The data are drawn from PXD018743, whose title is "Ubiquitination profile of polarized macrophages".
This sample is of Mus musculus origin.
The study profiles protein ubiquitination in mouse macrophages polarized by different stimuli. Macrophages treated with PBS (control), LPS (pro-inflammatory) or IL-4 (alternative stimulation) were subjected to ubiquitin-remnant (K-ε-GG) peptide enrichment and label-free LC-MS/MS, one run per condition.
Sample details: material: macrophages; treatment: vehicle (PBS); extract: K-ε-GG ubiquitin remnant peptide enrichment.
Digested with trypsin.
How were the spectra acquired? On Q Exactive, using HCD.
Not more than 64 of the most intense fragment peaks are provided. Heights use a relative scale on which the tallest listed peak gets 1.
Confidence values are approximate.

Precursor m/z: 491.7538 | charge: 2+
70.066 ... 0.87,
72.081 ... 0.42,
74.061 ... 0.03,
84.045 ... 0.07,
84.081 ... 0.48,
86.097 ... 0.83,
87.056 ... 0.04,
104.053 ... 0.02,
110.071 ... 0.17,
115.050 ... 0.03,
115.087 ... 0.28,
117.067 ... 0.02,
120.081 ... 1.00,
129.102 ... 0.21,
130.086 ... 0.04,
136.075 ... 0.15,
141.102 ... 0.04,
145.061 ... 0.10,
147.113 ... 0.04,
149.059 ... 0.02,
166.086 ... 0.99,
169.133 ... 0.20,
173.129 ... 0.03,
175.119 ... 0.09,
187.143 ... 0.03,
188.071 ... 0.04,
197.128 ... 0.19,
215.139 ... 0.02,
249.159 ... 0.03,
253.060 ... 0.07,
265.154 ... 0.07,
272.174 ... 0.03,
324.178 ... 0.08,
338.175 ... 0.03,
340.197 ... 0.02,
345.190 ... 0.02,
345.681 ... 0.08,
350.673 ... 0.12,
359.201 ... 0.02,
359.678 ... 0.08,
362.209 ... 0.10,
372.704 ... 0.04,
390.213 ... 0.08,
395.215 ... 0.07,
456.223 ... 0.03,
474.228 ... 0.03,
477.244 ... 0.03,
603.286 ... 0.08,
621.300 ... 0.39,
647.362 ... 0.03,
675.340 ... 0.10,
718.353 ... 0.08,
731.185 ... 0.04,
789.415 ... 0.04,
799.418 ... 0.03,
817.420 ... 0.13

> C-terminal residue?
Phenylalanine, i.e. F.

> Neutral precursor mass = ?
The neutral mass is 981.493 Da, from (m/z − 1.00728) × 2.

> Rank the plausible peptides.
SGSK(gg)FPVF
Certainty: 98%

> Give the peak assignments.
* 166.086 = y1
* 265.154 = y2
* 362.209 = y3
* 145.061 = b2
* 474.228 = b4
* 621.300 = b5
* 718.353 = b6
* 359.678 = b6²⁺
* 817.420 = b7
* 456.223 = b4-H2O
* 603.286 = b5-H2O
* 350.673 = b6-H2O²⁺
* 117.067 = a2
* 169.133 = internal PV-CO
* 197.128 = internal PV
* 390.213 = internal K(gg)F
* 477.244 = internal SK(gg)F
* 70.066 = immonium P
* 72.081 = immonium V
* 120.081 = immonium F

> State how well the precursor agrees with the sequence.
Calculated m/z 491.7533 implies an error of +1.1 ppm.

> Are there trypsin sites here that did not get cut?
No.